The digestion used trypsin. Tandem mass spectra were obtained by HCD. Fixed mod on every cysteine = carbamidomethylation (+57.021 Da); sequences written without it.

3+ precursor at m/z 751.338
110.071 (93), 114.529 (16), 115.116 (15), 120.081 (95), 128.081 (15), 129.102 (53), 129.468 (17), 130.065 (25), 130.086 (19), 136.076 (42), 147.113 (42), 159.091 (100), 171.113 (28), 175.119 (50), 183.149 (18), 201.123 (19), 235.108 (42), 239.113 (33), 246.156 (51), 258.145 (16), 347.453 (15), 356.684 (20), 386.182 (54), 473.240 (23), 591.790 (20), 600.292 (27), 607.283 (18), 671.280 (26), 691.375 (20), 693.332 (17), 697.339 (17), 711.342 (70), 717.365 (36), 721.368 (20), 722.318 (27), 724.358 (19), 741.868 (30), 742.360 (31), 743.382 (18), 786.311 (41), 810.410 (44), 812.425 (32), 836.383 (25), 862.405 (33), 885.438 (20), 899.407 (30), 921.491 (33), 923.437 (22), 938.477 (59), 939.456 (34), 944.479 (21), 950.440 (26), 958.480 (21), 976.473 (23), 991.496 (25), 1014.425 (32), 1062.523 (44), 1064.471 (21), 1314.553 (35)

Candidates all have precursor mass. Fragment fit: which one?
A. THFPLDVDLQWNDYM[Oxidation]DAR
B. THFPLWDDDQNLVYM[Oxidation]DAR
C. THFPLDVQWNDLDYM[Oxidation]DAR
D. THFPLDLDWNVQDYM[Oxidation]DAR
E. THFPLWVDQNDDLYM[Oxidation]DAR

Option C. Matched b and y ions stand at 8 for A, 5 for B, 12 for C, 8 for D and 7 for E.

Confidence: 99%
Annotation:
| m/z | ion |
|---|---|
| 159.09 | immonium W |
| 120.08 | immonium F |
| 110.07 | immonium H |
| 711.34 | b_6 |
| 938.48 | b_8 |
| 386.18 | b_3 |
| 246.16 | y_2 |
| 175.12 | y_1 |
| 810.41 | b_7 |
| 136.08 | immonium Y |
| 786.31 | y_6 |
| 1314.55 | y_10 |
| 239.11 | b_2 |
| 1014.43 | y_8 |
| 899.41 | y_7 |
| 671.28 | y_5 |
| 473.24 | internal-FPLD |
| 607.28 | y_5-CH4SO |
| 693.33 | b_6-H2O |